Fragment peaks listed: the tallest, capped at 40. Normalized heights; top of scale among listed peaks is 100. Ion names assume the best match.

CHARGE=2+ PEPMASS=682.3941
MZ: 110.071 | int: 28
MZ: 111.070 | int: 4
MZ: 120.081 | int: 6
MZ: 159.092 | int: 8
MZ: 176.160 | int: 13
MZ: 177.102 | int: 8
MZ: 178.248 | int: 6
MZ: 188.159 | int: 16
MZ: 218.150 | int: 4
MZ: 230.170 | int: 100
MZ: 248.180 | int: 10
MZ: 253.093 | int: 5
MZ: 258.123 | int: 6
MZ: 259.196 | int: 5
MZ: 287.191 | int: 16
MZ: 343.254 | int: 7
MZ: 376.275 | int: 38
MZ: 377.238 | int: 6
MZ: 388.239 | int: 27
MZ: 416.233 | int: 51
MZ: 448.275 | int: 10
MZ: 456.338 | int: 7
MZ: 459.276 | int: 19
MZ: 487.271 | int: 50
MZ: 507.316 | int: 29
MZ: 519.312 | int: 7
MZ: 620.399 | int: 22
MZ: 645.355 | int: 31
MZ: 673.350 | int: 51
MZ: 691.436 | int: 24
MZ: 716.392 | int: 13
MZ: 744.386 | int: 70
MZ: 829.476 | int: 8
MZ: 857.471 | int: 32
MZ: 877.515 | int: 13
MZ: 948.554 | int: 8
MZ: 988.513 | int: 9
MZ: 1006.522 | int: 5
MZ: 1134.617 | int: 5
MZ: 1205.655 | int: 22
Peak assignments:
mz,ion
159.092,immonium W
230.170,intact tag
258.123,internal AW
259.196,a(1)
287.191,b(1)
376.275,y(1)
388.239,a(2)
416.233,b(2)
459.276,a(3)
487.271,b(3)
507.316,y(2)
620.399,y(3)
645.355,a(4)
673.350,b(4)
691.436,y(4)
716.392,a(5)
744.386,b(5)
829.476,a(6)
857.471,b(6)
877.515,y(5)
948.554,y(6)
988.513,b(7)
ID: [+229.1629]-GEAWALMK[+229.1629] [0.99]
Mods: a TMT 6/10/11-plex tag on the N-terminus and a TMT 6/10/11-plex tag on K8 | Elemental formula: C57[13C]8H104N12[15N]2O15S | Intensity explained: 79% | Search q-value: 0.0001 | Taxon: Homo sapiens | Neutral mass: 1362.774 Da | Residues whose order the peaks leave open: none

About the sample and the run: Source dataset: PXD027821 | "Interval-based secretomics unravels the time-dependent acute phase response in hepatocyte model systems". The biological source of the sample is Homo sapiens. Recorded for this sample: material: secretome (cell culture supernatant). Digestion enzyme: trypsin. The data come from Q Exactive.